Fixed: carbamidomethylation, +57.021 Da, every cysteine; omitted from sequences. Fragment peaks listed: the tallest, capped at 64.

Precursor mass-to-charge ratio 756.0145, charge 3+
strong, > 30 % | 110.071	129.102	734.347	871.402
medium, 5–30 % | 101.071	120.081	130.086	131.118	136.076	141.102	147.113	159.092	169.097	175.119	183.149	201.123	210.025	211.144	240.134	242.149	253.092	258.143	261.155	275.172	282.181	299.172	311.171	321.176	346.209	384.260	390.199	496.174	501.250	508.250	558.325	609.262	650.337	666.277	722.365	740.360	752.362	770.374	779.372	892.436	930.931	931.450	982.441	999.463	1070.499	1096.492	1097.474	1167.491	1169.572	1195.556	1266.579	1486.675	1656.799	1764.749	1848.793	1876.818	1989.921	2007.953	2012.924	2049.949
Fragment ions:
101.07  Q immonium
110.07  H immonium
120.08  F immonium
175.12  y1
253.09  b2
299.17  internal VAQ
496.17  b4
508.25  y4
609.26  b5
666.28  b6
734.35  y6
779.37  b7
871.40  y7
982.44  y8-NH3
999.46  y8
1070.50  y9
1096.49  b10
1169.57  y10
1195.56  b11
1266.58  b12
1486.68  y13
1656.80  y15
Call: HDNELGLTTDVAQHPEFADR via the M+1 peak [0.90]
Molecular formula: C96H145N29O35

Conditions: Peptides were produced with trypsin as the protease. Fragment m/z values are singly charged equivalents where a charge could be assigned, and as recorded otherwise.